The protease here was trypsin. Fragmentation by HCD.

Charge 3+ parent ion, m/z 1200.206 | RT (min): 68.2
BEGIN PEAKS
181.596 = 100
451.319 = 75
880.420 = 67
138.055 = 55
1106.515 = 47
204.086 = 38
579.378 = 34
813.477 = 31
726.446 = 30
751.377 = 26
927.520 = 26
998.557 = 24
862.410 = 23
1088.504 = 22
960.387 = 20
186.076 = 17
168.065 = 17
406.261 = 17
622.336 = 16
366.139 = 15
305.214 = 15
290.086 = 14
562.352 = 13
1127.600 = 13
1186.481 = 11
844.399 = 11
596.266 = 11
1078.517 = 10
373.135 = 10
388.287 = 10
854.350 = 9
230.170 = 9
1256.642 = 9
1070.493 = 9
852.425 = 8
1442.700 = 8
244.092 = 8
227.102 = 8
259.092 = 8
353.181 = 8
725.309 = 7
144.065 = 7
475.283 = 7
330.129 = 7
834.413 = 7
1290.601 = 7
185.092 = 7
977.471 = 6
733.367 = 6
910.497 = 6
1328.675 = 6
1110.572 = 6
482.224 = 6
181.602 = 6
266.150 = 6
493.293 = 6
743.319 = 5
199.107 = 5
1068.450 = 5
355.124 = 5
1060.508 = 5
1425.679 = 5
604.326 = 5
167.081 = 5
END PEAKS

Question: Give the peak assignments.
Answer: 451.319 -> y1 | 880.420 -> b5 | 1106.515 -> b7 | 579.378 -> y2 | 813.477 -> y4 | 726.446 -> y3 | 751.377 -> b4 | 927.520 -> y5 | 998.557 -> y6 | 862.410 -> b5-H2O | 1088.504 -> b7-H2O | 406.261 -> b1 | 622.336 -> b3 | 305.214 -> whole tag | 562.352 -> y2-NH3 | 1127.600 -> y7 | 1078.517 -> a7 | 373.135 -> internal ENE | 1256.642 -> y8 | 852.425 -> a5 | 1442.700 -> y10 | 244.092 -> internal EN | 227.102 -> internal EP | 259.092 -> internal EE | 475.283 -> b2-H2O | 330.129 -> internal AEE | 1290.601 -> b9 | 185.092 -> internal PS | 977.471 -> b6 | 733.367 -> b4-H2O | 910.497 -> y5-NH3 | 1110.572 -> y7-NH3 | 493.293 -> b2 | 199.107 -> internal EP-CO | 355.124 -> internal ENE-H2O | 1425.679 -> y10-NH3 | 604.326 -> b3-H2O | 167.081 -> internal PS-H2O

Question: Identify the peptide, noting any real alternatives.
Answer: [TMTpro]-TSEEEPEPSVS[Phospho]ENEEVDAEEANSFQK[TMTpro]
How sure: 90%
Next best: [TMTpro]-TSEEEPEPS[Phospho]VSENEEVDAEEANSFQK[TMTpro] - 5%
Too few site-determining ions to place the modification firmly.

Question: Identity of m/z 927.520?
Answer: m/z 927.520 is y5: the last 5 residues (NSFQK), charge 1+.